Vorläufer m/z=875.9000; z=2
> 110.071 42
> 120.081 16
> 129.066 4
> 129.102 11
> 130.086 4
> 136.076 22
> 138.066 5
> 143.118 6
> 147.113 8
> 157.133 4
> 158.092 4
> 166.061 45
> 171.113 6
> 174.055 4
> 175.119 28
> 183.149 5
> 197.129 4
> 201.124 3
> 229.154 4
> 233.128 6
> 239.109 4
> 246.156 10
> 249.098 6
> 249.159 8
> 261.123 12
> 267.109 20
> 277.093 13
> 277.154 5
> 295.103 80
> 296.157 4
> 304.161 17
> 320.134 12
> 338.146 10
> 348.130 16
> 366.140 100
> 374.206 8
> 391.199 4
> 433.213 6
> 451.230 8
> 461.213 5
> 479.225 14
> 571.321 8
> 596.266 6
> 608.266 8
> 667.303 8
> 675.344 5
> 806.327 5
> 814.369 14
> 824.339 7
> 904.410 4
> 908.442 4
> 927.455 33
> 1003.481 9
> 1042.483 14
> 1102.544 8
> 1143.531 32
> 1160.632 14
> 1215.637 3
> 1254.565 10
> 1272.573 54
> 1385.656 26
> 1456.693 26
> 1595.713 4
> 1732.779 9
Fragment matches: y1 +R at 175.119, y2 +E at 304.161, y4 +YE at 596.266, y5 +A at 667.303, y6 +F at 814.369, y7 +I at 927.455, y8 +D at 1042.483, y9 +T at 1143.531, y10 +E at 1272.573, y11 +I at 1385.656, y12 +A at 1456.693, b1 +(+27.99)-H at 166.061, b2 +E at 295.103, b3 +A at 366.140, b4 +I at 479.225, b5 +E at 608.266, b7 +TD at 824.339, y1-NH3 at 158.092, y10-H2O at 1254.565, b2-H2O at 277.093, b3-H2O at 348.130, b4-H2O at 461.213, b7-H2O at 806.327, a1 at 138.066, a2 at 267.109, a3 at 338.146, a4 at 451.230, H immonium at 110.071, F immonium at 120.081, Y immonium at 136.076
Proposed peptides:
- (+27.99)-HEAIETDIFAYEER (strong)
Modifications: formylation on the N-terminus
Share of listed intensity explained: 76%
Cleavages seen: 12 of 13
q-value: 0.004
Order taken from the database: Y11-E12

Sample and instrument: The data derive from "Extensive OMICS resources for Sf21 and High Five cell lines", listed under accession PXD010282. Species listed for the study: Spodoptera frugiperda and Trichoplusia ni. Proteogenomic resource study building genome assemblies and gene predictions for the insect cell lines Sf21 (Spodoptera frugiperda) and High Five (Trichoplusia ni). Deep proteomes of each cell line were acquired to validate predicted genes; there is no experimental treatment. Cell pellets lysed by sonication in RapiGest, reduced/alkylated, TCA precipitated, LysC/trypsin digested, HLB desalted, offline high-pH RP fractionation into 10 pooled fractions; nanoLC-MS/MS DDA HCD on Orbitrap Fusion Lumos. Experimental condition: strain: Sf21; material: cells; extract: tryptic peptides, high pH reversed-phase prefractionated; method: MaxQuant Andromeda peak list, HCD FTMS. Digest: trypsin. Processing: isotope clusters collapsed and converted to charge 1; other peaks left as measured.